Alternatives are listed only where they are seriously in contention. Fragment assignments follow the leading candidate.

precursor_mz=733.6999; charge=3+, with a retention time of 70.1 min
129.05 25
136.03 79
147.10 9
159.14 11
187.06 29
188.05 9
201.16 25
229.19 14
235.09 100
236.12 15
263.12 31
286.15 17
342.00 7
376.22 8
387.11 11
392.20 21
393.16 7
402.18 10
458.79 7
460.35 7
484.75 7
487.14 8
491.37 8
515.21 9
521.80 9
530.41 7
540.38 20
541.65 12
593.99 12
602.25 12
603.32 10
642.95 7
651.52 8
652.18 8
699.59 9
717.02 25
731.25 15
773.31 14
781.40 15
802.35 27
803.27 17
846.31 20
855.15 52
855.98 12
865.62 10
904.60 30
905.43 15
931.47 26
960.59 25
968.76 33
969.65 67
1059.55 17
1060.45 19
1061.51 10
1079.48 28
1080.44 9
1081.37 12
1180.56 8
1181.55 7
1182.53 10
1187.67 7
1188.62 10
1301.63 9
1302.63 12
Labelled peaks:
235.09	a(2)
136.03	immonium Y
855.15	y(14)^2+
968.76	y(16)^2+
263.12	b(2)
904.60	y(15)^2+
802.35	y(7)
931.47	y(8)
717.02	y(12)^2+
392.20	b(3)
803.27	y(7) 13C
1059.55	y(9)
731.25	y(6)
781.40	y(13)^2+
602.25	y(5)
402.18	y(3)
1301.63	y(11)
699.59	b(11)^2+
651.52	y(11)^2+
491.37	b(4)
530.41	y(9)^2+
1187.67	y(10)
393.16	b(3) 13C
Possible sequences:
1. YVEVFEMNQKEAESLLNR - almost certain
Modified residues: none | Elemental formula: C96H151N25O32S | Precursor error: +4.6 ppm | Bond coverage: 13 of 17 | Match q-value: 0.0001 | Order not fixed by the main ion series: Y1-V2, S14-L15, L16-R18

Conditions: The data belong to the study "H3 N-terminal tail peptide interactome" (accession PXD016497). Taxon: Xenopus laevis. Recorded for this sample: material: egg extract; extract: biotinylated H3.3 N-terminal tail peptide pull-down, streptavidin beads. The protease used was trypsin. Fragmentation: HCD; instrument: Orbitrap Fusion. Fragments were measured at unit resolution, so match them within 0.5 m/z.